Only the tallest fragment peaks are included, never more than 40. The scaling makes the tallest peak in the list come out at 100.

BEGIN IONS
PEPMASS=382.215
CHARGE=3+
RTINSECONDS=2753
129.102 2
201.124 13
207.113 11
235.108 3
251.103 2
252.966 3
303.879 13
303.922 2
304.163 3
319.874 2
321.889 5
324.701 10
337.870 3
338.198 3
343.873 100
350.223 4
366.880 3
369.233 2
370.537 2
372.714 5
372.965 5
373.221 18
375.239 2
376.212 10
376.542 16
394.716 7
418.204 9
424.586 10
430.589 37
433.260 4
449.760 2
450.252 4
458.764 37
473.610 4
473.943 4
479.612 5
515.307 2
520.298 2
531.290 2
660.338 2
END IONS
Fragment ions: 304.16: y2, 418.20: y3, 531.29: y4, 660.34: y5, 394.72: y6^2, 458.76: y7^2, 515.31: y8^2, 343.87: y8^3, 449.76: y7-H2O^2, 450.25: y7-NH3^2, 201.12: a2, 376.21: p-H2O^3, 376.54: p-NH3^3
Call: DLKKEINER
Match confidence: high, 99%
PTMs: none
Explained intensity: 56%
Bond coverage: 7 of 8
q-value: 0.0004
Protein match: INO80 complex subunit B (INO80B, Q9C086)
Residues the ladder does not order: E8-R9

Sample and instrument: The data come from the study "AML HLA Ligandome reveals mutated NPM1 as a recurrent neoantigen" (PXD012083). organism=Homo sapiens. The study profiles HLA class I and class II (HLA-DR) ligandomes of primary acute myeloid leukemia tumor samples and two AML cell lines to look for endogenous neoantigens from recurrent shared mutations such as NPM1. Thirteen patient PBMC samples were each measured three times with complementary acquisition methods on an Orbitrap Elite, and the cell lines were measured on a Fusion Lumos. Recorded for this sample: material: peripheral blood mononuclear cells; clinical group: acute myeloid leukemia; extract: HLA-bound peptides (immunoprecipitation). The peptides were measured without protease digestion. The fragmentation method was CID.